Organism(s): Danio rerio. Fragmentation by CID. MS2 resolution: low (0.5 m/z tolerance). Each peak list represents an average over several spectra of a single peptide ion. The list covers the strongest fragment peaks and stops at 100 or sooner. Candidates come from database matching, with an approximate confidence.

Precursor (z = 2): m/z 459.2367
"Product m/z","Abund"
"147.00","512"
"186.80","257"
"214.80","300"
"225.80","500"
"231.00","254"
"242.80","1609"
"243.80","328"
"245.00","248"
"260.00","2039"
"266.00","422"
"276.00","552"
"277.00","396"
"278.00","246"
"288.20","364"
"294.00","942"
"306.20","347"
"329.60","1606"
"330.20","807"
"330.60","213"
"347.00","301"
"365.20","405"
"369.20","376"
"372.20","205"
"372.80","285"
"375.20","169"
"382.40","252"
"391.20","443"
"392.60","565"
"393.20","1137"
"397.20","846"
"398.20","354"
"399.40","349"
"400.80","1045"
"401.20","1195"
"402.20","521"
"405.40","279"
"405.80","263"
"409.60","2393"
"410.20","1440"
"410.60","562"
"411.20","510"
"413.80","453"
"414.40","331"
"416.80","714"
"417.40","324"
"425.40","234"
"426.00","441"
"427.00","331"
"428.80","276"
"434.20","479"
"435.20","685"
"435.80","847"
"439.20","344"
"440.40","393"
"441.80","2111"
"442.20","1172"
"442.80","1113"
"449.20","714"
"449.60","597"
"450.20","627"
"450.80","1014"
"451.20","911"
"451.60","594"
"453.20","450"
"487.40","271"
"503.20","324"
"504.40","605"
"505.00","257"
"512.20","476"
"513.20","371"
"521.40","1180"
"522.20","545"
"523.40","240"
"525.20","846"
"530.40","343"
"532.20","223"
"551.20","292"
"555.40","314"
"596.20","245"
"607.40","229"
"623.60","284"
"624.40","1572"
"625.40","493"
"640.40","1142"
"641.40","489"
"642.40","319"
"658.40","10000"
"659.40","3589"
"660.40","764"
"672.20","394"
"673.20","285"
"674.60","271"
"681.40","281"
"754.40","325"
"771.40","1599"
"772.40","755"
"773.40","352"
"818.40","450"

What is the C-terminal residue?
Residue: lysine (K).

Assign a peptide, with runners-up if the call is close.
VC(+57.02)HQVFK 99%

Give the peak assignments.
- 260.00: b2+
- 294.00: y2+
- 369.20: a3+
- 375.20: y3-H2O+
- 393.20: y3+
- 397.20: b3+
- 521.40: y4+
- 525.20: b4+
- 624.40: b5+
- 625.40: b5+ isotope
- 658.40: y5+
- 659.40: y5+ isotope
- 754.40: b6-NH3+
- 771.40: b6+
- 772.40: b6+ isotope
- 818.40: y6+